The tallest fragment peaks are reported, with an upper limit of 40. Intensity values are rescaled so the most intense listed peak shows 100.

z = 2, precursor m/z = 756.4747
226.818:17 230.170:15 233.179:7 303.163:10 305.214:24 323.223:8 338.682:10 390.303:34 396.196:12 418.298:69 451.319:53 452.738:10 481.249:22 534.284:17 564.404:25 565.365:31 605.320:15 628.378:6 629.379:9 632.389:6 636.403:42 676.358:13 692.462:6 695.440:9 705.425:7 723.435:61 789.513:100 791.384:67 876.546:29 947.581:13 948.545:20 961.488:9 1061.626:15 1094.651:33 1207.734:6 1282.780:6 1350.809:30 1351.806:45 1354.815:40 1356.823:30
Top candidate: (tmtpro)-IFASPQIK(tmtpro)
P(correct): 99%
Mods: a TMTpro tag on the N-terminus and a TMTpro tag on K8 | Chemical formula: C59[13C]14H120N12[15N]4O17 | Explained intensity: 58% | Protein match: Xanthine dehydrogenase (xdhA, Q6MJY3) | Organism: Bdellovibrio bacteriovorus | Neutral mass: 1510.935 Da
Ions assigned: 451.319 is y1, 564.404 is y2, 692.462 is y3, 789.513 is y4, 876.546 is y5, 947.581 is y6, 1094.651 is y7, 418.298 is b1, 565.365 is b2, 636.403 is b3, 723.435 is b4, 948.545 is b6, 1061.626 is b7, 705.425 is b4-H2O, 390.303 is a1, 695.440 is a4, 305.214 is whole tag

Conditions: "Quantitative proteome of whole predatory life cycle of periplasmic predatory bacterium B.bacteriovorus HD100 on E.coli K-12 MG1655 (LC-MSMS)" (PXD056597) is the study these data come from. The origin of the sample is Bdellovibrio bacteriovorus HD100. Digestion enzyme: trypsin. Instrument of acquisition: Orbitrap Fusion Lumos.